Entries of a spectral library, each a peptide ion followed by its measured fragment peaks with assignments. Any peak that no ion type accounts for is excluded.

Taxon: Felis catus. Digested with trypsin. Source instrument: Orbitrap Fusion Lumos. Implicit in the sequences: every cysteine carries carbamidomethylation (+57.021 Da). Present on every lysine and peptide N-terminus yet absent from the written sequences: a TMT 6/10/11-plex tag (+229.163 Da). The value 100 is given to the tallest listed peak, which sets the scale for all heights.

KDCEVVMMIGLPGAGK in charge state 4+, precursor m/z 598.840
104.053	3	imm(M)
155.081	10	internal PG
226.118	4	internal PGA
230.170	7	cleaved tag
329.708	37	y5(2+)
351.731	2	b2(2+)
376.276	7	y1
433.297	21	y2
496.267	15	b4(2+)
504.334	16	y3
545.802	28	b5(2+)
561.355	43	y4
586.334	2	b6-H2O(2+)
595.336	76	b6(2+)
658.408	46	y5
660.856	100	b7(2+)
717.371	2	b8-H2O(2+)
726.375	53	b8(2+)
782.918	12	b9(2+)
811.428	30	b10(2+)
991.522	3	b4
1090.592	4	b5
1189.662	5	b6
1320.698	5	b7
Posterior probability: 0.99

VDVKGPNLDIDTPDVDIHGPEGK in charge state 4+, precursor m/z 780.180
110.071	52	imm(H)
195.087	14	internal HG
230.170	33	cleaved tag
376.275	31	y1
427.182	13	internal PDVD
427.240	34	y6(2+)
433.297	29	y2
444.265	31	b2
584.859	15	b7(2+)
659.392	62	y4
698.913	65	b9(2+)
716.413	100	y5
775.928	10	p-NH3(4+)
812.968	60	b11(2+)
853.467	19	y6
863.496	32	b12(2+)
863.994	42	b12(2+) M+1
969.533	14	b14(2+)
970.032	32	b14(2+) M+1
1076.577	34	b16(2+)
1077.079	80	b16(2+) M+1
Posterior probability: 0.99

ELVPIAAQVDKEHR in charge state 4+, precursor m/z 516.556
110.071	4	imm(H)
175.119	10	y1
183.149	12	internal PI-CO
211.144	5	internal PI
230.170	12	cleaved tag
282.181	3	internal PIA
312.177	11	y2
359.213	15	b1
399.742	16	y4(2+)
444.302	7	a2
457.256	8	y5(2+)
472.296	47	b2
498.285	7	y11(3+)
506.790	13	y6(2+)
543.370	7	a3
561.813	3	y7-H2O(2+)
562.306	5	y7-NH3(2+)
570.819	14	y7(2+)
571.365	90	b3
606.338	36	y8(2+)
633.343	6	y9-NH3(2+)
641.856	100	y9(2+)
698.398	23	y10(2+)
746.924	29	y11(2+)
781.500	9	b5
Posterior probability: 0.99

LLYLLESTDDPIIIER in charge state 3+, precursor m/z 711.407
102.055	7	imm(E)
136.075	5	imm(Y)
171.076	4	internal ST-H2O
175.119	13	y1
183.149	8	internal PI-CO
189.087	4	internal ST
211.144	6	internal PI
215.139	3	internal LE-CO
230.170	6	cleaved tag
243.134	7	internal LE
304.161	8	y2
315.260	4	a1
324.228	4	internal PII
332.109	3	internal TDD
343.254	12	b1
370.737	6	y6(2+)
417.245	12	y3
456.338	31	b2
530.330	17	y4
591.406	7	a3
619.401	77	b3
643.413	8	y5
704.490	8	a4
732.485	100	b4
740.466	93	y6
845.569	34	b5
855.492	17	y7
970.518	19	y8
974.611	16	b6
1043.628	3	b7-H2O
1071.566	9	y9
1158.598	17	y10
1269.627	3	y11-H2O
1287.640	7	y11
1392.742	4	b10
Posterior probability: 0.99